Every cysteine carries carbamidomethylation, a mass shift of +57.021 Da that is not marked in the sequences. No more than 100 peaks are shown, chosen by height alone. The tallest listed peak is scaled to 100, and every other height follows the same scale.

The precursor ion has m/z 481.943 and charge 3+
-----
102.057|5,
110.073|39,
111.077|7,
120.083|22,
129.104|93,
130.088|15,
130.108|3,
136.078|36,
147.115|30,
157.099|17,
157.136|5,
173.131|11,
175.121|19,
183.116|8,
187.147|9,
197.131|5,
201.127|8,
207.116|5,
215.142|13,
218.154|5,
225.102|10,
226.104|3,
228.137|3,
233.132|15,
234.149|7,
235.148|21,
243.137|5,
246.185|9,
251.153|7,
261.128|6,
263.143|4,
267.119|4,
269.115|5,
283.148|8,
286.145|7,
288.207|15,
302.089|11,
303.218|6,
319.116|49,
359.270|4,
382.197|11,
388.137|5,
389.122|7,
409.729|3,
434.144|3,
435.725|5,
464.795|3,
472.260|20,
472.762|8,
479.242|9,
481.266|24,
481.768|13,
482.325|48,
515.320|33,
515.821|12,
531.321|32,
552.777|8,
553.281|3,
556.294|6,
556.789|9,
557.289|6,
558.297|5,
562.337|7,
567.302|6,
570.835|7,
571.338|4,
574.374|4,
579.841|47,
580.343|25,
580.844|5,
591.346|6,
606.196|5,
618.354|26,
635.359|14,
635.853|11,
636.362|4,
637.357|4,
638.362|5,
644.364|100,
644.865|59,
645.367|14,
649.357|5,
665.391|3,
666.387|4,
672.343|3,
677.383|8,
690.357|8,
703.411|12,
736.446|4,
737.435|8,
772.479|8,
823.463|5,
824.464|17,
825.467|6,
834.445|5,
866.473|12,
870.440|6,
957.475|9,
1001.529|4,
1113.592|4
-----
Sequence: (carb)-IEETRPLSATKR (0.75)
Observed mass: 1442.807 Da
Interpreted peaks:
102.057	immonium E
129.104	a1
130.108	a1 13C
157.099	b1
175.121	y1
286.145	b2
303.218	y2
464.795	y8^2+
515.320	y9^2+
515.821	y9^2+ 13C
562.337	y5
570.835	y10-H2O^2+
571.338	y10-H2O^2+ 13C
579.841	y10^2+
580.343	y10^2+ 13C
580.844	y10^2+ 13C2
635.359	y11-H2O^2+
644.364	y11^2+
644.865	y11^2+ 13C
645.367	y11^2+ 13C2
672.343	b5
772.479	y7

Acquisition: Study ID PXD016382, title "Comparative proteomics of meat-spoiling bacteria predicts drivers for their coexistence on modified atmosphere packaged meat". Recorded for this sample: material: bacterial cells; medium: meat simulation medium; time: exponential growth phase. Cleavage enzyme: trypsin. Note that the data were acquired on Q Exactive HF-X with HCD fragmentation.